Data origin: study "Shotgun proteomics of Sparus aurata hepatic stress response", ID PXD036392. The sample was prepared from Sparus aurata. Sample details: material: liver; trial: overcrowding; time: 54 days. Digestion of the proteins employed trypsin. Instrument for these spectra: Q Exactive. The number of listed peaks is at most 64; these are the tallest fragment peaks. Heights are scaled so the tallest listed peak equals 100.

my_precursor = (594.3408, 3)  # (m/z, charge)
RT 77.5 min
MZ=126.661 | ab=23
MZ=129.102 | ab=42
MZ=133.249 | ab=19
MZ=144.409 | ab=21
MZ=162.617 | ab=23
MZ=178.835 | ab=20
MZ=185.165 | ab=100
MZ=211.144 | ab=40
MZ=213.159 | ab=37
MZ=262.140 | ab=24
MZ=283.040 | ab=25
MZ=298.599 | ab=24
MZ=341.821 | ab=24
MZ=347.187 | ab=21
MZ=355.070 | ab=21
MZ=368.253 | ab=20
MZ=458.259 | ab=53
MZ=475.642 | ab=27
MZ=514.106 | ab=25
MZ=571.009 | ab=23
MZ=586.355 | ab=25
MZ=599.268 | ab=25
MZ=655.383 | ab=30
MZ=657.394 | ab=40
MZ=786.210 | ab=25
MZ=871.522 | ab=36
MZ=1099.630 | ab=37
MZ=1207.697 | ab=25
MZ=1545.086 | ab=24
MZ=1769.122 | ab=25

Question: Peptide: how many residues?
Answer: Length: 17 residues.

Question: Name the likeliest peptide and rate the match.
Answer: LVDGSPIEVTLAKPVDK
Confidence in the match: 0.99
Other candidates: none close

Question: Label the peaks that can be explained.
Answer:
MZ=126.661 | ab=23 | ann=n/a
MZ=129.102 | ab=42 | ann=y1-H2O
MZ=133.249 | ab=19 | ann=n/a
MZ=144.409 | ab=21 | ann=n/a
MZ=162.617 | ab=23 | ann=n/a
MZ=178.835 | ab=20 | ann=n/a
MZ=185.165 | ab=100 | ann=a2
MZ=211.144 | ab=40 | ann=internal-PI
MZ=213.159 | ab=37 | ann=b2
MZ=262.140 | ab=24 | ann=y2
MZ=283.040 | ab=25 | ann=n/a
MZ=298.599 | ab=24 | ann=n/a
MZ=341.821 | ab=24 | ann=n/a
MZ=347.187 | ab=21 | ann=n/a
MZ=355.070 | ab=21 | ann=n/a
MZ=368.253 | ab=20 | ann=n/a
MZ=458.259 | ab=53 | ann=y4
MZ=475.642 | ab=27 | ann=n/a
MZ=514.106 | ab=25 | ann=n/a
MZ=571.009 | ab=23 | ann=n/a
MZ=586.355 | ab=25 | ann=y5
MZ=599.268 | ab=25 | ann=n/a
MZ=655.383 | ab=30 | ann=y12++
MZ=657.394 | ab=40 | ann=y6
MZ=786.210 | ab=25 | ann=n/a
MZ=871.522 | ab=36 | ann=y8
MZ=1099.630 | ab=37 | ann=y10
MZ=1207.697 | ab=25 | ann=n/a
MZ=1545.086 | ab=24 | ann=n/a
MZ=1769.122 | ab=25 | ann=n/a

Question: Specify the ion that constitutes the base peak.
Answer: The ion a2 accounts for m/z 185.165: the first 2 residues (LV), charge 1+, minus CO.

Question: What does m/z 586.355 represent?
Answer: It is y5 at m/z 586.355: the last 5 residues (KPVDK), charge 1+.

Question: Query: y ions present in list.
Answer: y2, y4, y5, y6, y8, y10 and y12.